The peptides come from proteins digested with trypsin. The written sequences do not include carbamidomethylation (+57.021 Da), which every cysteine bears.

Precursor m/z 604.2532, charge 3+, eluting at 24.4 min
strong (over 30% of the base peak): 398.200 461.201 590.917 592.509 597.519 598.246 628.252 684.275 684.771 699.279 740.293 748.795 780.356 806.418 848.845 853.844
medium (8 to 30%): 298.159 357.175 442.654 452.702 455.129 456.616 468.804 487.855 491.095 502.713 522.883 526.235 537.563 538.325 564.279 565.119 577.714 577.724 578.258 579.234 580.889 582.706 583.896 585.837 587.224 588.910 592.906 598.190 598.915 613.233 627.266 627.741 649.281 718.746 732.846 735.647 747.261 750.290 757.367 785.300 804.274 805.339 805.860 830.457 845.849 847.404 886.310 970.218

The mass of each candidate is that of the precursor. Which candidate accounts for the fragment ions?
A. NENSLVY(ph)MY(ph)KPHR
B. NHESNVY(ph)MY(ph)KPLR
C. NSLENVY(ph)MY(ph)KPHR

NSLENVY(ph)MY(ph)KPHR, option C. Matched b and y ions: 4 for A, 1 for B and 7 for C.

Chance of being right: 0.99
Fragment assignments: 357.175: int(LEN), 577.714: y7^2, 598.246: precursor-H2O^3, 684.275: y9^2, 684.771: y9^2 isotope, 740.293: y10-NH3^2, 748.795: y10^2, 750.290: b11^2, 780.356: y5, 805.339: y11^2, 848.845: y12^2